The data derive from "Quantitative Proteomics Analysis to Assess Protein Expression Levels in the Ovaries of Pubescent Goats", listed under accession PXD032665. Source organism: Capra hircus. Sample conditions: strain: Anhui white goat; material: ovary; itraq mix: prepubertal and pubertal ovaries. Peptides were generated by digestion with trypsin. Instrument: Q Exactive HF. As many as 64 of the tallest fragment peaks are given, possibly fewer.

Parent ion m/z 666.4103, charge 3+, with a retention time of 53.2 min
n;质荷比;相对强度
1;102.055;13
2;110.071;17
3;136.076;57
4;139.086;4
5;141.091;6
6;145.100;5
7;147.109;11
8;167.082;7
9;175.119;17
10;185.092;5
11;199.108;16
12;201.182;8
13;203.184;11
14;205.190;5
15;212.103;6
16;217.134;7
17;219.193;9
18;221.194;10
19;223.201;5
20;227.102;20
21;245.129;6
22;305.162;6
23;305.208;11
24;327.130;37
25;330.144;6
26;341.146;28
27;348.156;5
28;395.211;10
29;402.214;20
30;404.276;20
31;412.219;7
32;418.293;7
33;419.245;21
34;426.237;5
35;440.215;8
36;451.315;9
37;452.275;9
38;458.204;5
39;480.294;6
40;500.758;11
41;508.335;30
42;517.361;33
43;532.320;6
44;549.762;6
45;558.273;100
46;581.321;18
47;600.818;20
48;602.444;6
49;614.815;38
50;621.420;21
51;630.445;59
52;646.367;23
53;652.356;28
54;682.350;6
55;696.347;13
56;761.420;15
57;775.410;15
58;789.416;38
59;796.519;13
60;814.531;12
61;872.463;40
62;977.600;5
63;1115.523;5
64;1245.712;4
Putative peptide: (+304.21)-VLIPSYAAGSIIGK(+304.21)
Conf.: 0.99
Also possible: n/a
Formula: C79[13C]14H157N21[15N]2O24
Monoisotopic mass: 1996.2182 Da
Observed mass: 1996.209 Da
Residues the ladder does not order: P4-S5, A7-I11
Explained peaks: b3 (630.445), Imm-Y (136.076), b2 (517.361), y2 (508.335), y3 (621.420), b1 (404.276), b5-H2O (796.519), b5 (814.531), tag ion (305.208), y1 (451.315), int(PSY-H2O) (330.144), a3 (602.444), int(PSY) (348.156), b6 (977.600), b10-H2O (1245.712)
Likely interfering peptide: (+304.21)-FEAHPNDLYVEGLPENIPFR (4+, m/z 666.10): y1 (175.119), y4 (532.320), b2 (581.321), y5 (646.367), b3 (652.356), y6 (775.410), b4 (789.416), y7 (872.463)